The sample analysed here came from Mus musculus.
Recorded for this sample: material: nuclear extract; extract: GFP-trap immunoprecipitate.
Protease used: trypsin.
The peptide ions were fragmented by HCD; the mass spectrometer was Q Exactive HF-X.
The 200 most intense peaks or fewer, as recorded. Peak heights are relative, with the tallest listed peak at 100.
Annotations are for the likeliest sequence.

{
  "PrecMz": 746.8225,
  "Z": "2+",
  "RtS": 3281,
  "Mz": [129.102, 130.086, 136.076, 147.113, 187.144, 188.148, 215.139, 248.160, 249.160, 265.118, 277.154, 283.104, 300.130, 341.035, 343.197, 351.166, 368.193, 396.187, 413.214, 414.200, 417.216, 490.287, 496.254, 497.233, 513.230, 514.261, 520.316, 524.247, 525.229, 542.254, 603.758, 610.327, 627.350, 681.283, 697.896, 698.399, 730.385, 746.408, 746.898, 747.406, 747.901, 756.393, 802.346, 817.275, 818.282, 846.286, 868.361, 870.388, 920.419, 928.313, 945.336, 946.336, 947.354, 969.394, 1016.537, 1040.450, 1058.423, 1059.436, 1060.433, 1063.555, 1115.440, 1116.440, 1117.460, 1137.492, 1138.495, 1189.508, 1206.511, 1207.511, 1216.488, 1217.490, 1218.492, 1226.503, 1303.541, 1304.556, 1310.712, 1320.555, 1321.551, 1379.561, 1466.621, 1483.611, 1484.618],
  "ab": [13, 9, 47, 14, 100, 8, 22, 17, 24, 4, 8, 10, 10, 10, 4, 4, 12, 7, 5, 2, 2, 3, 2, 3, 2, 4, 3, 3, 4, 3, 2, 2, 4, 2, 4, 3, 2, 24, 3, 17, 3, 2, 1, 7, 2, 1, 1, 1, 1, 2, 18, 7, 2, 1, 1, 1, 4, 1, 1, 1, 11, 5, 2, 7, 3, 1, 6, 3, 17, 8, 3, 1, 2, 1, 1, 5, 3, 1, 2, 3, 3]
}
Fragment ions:
* 817.275 = y(7)
* 945.336 = y(8)
* 1058.423 = y(9)
* 1115.440 = y(10)
* 1216.488 = y(11)
* 1379.561 = y(12)
* 277.154 = b(2)
* 928.313 = y(8)-NH3
* 417.216 = b(4)-H2O
* 249.160 = a(2)
* 136.076 = imm Y
* 818.282 = y(7) 13C
* 946.336 = y(8) 13C
* 1059.436 = y(9) 13C
* 1060.433 = y(9) 13C2
* 1116.440 = y(10) 13C
* 1217.490 = y(11) 13C
* 1218.492 = y(11) 13C2
Proposed sequence: LYTGIQCYS[-18.0106]CGM[+15.9949]R 80% / other 20%